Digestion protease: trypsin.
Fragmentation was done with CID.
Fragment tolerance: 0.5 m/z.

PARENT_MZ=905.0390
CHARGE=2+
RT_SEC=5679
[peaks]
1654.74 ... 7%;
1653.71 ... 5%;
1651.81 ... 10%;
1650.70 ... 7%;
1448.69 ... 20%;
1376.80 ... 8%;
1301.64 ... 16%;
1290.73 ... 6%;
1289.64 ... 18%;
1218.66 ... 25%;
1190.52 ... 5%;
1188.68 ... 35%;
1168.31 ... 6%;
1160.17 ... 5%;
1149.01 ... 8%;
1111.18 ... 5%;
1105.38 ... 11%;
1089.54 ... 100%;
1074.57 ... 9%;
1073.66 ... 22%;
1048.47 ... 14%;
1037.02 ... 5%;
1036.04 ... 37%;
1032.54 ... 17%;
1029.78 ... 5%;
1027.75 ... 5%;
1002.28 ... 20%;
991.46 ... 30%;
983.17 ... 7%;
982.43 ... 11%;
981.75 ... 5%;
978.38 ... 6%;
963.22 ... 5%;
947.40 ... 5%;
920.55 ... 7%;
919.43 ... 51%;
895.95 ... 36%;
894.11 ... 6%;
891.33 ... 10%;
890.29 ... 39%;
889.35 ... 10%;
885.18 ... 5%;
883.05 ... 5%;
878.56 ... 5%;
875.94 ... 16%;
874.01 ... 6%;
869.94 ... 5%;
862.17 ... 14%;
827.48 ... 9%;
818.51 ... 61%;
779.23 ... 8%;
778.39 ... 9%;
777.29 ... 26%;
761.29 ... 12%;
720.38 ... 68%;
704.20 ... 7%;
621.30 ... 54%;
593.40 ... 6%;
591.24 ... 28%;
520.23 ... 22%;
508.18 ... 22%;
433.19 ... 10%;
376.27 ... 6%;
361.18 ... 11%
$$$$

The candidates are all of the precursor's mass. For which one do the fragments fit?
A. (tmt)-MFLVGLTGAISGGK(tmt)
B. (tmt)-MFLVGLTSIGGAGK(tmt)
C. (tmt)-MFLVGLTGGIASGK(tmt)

Answer: C

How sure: 0.99
Labelled peaks: b1 (361.18) | y1 (376.27) | y2 (433.19) | b2 (508.18) | y3 (520.23) | y4 (591.24) | a3 (593.40) | b3 (621.30) | y5 (704.20) | b4 (720.38) | y6 (761.29) | b5 (777.29) | b5 iso1 (778.39) | y7 (818.51) | b6 (890.29) | b6 iso1 (891.33) | precursor-H2O^2+ (895.95) | y8 (919.43) | y8 iso1 (920.55) | b7 (991.46) | y9 (1032.54) | b8 (1048.47) | y10 (1089.54) | b9 (1105.38) | y11 (1188.68) | a10 (1190.52) | b10 (1218.66) | b11 (1289.64) | b11 iso1 (1290.73) | y12 (1301.64) | b12 (1376.80) | y13 (1448.69)